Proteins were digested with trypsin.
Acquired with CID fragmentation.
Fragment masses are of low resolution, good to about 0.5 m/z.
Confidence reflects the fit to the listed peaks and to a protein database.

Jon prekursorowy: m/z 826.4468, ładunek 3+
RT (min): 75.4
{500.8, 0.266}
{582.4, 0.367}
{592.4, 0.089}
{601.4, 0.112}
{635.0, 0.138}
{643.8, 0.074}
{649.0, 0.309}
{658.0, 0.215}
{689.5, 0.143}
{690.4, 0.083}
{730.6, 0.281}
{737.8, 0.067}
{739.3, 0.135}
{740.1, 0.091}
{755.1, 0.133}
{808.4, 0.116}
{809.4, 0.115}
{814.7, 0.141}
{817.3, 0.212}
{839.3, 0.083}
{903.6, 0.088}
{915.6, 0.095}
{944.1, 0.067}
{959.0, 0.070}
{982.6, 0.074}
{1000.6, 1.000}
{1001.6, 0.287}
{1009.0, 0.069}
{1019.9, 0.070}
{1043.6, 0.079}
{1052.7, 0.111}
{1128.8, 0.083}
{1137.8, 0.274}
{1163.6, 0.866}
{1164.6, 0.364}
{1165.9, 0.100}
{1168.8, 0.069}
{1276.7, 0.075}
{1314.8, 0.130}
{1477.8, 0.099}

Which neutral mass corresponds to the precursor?
In daltons, 2476.319, from (m/z − 1.00728) × 3.

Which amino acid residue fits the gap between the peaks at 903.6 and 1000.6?
Subtraction gives 97.0, which matches the residue mass of proline (P) (97.1).

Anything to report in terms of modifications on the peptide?
Nope.

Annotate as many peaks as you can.
y9 903.6
y10 +P 1000.6
y10(2+) 500.8
y11 +Y 1163.6
y11(2+) 582.4
y12 +I 1276.7
y16(2+) 817.3
b9 915.6
b10 +Q 1043.6
b12(2+) +GT 601.4
b13 +I 1314.8
b13(2+) 658.0
b14 +Y 1477.8
b14(2+) 739.3
b19(2+) 1009.0
b20(2+) +S 1052.7
b22(2+) +GI 1137.8
y10-H2O 982.6
y16-H2O(2+) 808.4
b12-H2O(2+) 592.4
b13-H2O(2+) 649.0
b14-H2O(2+) 730.6
b22-H2O(2+) 1128.8
y7 or y13(2+) 689.5
y10 13C 1001.6
y11 13C 1164.6

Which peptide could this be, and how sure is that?
KIGAVDFLAQGTIYPDVVESGIGK
Match confidence: high

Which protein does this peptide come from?
GMP synthase [glutamine-hydrolyzing] (guaA, A0A1M6A0E2, Butyrivibrio fibrisolvens), residues 320 to 343.

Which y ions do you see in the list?
y9, y10, y11, y12 and y16.

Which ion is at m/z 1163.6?
The m/z 1163.6 peak is y11, meaning the last 11 residues (YPDVVESGIGK), charge 1+.